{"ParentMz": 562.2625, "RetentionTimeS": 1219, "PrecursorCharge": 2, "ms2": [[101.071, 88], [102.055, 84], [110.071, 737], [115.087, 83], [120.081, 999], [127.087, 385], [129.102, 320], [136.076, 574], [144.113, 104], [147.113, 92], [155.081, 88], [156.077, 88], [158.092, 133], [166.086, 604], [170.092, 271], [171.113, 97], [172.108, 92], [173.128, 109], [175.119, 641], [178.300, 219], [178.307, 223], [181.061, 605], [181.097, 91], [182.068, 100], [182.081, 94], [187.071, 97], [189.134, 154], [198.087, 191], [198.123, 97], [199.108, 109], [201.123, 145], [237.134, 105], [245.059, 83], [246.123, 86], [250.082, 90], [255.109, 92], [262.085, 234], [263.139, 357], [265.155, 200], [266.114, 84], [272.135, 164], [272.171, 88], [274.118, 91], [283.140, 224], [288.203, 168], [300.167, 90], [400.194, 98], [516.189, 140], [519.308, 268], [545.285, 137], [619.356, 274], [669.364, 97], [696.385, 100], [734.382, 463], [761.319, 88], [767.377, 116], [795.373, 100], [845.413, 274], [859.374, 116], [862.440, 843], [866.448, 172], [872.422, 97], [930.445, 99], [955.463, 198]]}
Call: NM(+15.99)QDRPTVF 0.99
Molecular formula: C47H74N14O16S
Calculated monoisotopic mass: 1122.5128 Da
Mass error: -2.1 ppm
Cleavages seen: 5 of 8
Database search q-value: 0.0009
From protein: 4-hydroxyphenylpyruvate dioxygenase (O3P69_012295, A0AAW0TD98)
Residues: 340-348
Organism: Scylla paramamosain
Peptide ends: one end was not made by the enzyme
Residues whose order the peaks leave open: N1-M2, R5-T7
Marked peaks:
166.086 y1
265.155 y2
619.356 y5
734.382 y6
862.440 y7
262.085 b2
859.374 b7
845.413 y7-17
198.087 b2-64
245.059 b2-17
795.373 b7-64
400.194 internal QDR
101.071 Imm-Q
120.081 Imm-F

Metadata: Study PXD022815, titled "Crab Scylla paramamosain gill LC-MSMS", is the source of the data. Organism: Scylla paramamosain. The proteins were cleaved with trypsin. Fragmentation: HCD; instrument: Orbitrap Fusion Lumos.